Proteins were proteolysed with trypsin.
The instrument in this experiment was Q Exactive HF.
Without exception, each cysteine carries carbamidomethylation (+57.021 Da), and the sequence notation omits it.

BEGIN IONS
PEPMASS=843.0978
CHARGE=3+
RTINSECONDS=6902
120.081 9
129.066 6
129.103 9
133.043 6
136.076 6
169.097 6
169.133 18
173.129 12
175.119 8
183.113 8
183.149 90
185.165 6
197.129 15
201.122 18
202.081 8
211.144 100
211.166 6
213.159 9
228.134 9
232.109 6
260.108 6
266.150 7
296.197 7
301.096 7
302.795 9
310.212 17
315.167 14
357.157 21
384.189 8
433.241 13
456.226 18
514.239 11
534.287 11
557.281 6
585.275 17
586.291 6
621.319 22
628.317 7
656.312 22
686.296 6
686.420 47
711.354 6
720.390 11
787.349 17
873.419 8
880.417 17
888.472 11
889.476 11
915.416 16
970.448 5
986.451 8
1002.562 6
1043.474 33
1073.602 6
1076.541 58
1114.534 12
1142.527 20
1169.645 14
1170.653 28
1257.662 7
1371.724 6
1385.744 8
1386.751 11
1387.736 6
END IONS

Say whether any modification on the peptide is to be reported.
No, none.

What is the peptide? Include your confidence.
TGAFHAAMQAGVPIVPVCVSTTQGK, 99%

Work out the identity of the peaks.
imm F at 120.081, y1-H2O at 129.103, imm C(cam) at 133.043, AGV internal at 228.134, VPV internal at 296.197, VPI internal at 310.212, y3-NH3 at 315.167, PVC internal at 357.157, y4 at 433.241, VPVC internal at 456.226, b5 at 514.239, y5 at 534.287, a6 at 557.281, b6 at 585.275, y6 at 621.319, a7 at 628.317, b7 at 656.312, y7 at 720.390, b8 at 787.349, y8 at 880.417, b9 at 915.416, b10 at 986.451, b11 at 1043.474, y10 at 1076.541, b12 at 1142.527, y13 at 1385.744, y13 isotope at 1386.751

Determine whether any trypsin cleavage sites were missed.
The peptide contains none.

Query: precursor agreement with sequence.
theoretical_mz=843.0980; error=-0.3 ppm.

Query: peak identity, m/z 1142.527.
At m/z 1142.527: b12, corresponding to the first 12 residues (TGAFHAAMQAGV), charge 1+.

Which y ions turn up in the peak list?
y4, y5, y6, y7, y8, y10 and y13.